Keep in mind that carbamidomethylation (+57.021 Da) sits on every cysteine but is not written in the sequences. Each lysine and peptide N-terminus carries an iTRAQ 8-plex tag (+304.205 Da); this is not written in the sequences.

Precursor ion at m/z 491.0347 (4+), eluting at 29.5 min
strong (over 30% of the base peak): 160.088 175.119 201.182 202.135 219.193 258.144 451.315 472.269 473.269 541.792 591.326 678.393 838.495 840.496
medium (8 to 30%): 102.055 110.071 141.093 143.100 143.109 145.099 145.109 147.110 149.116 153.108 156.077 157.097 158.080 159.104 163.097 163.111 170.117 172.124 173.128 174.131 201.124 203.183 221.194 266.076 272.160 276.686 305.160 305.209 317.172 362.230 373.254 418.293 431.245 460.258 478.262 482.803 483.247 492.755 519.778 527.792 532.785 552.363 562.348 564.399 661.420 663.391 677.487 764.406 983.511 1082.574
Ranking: {"RYEETVVVETK": "99%"}
Mods: only the fixed ones
Formula: C73[13C]14H145N21[15N]2O27
Mass error: +0.3 ppm
Intensity explained: 19%
Bonds covered: 5 of 10
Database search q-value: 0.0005
Species: Penaeus vannamei
Observed mass: 1960.110 Da
Residues whose order the peaks leave open: R1-T5, V8-E9
Peaks accounted for: 102.055 is E immonium, 276.686 is y(2)(2+), 451.315 is y(1), 483.247 is b(5)-H2O(2+), 532.785 is b(6)-H2O(2+), 541.792 is b(6)(2+), 552.363 is y(2), 591.326 is b(7)(2+), 663.391 is y(3)-H2O, 983.511 is b(5), 1082.574 is b(6)

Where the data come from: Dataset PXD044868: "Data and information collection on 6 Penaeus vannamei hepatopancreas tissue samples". Source species: Penaeus vannamei. The sample: material: hepatopancreas; treatment: white spot syndrome virus infection; time: 12 h post infection. The sample was digested using trypsin. Run on Q Exactive HF.